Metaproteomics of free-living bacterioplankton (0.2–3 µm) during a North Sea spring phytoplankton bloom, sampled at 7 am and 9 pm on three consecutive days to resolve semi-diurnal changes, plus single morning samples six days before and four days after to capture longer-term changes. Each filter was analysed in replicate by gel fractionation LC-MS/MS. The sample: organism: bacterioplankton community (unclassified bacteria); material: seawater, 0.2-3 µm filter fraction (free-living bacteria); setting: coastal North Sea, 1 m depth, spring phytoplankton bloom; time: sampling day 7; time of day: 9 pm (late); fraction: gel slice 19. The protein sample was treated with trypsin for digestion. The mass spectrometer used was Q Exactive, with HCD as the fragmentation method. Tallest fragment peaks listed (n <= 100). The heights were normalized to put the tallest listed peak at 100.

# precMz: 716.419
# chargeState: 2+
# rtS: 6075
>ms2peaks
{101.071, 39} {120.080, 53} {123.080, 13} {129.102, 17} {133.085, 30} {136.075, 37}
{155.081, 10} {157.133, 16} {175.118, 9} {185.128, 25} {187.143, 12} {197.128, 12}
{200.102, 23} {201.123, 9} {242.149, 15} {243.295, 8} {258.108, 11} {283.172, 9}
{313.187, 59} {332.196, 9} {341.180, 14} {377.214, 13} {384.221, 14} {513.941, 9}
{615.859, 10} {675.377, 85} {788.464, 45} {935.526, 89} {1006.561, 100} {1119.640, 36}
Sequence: IAQLAFLGQITTR
Assignment confidence: 99%
PTMs: none | Calculated mass: 1430.8245 Da | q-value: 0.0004
Matched peaks: 1006.561: y9+; 935.526: y8+; 675.377: y6+; 313.187: b3+; 120.080: F immonium; 788.464: y7+; 101.071: Q immonium; 1119.640: y10+; 185.128: b2+; 200.102: int AQ; 157.133: a2+; 242.149: int QL; 384.221: int AQLA; 377.214: y3+; 332.196: int LAF; 175.118: y1+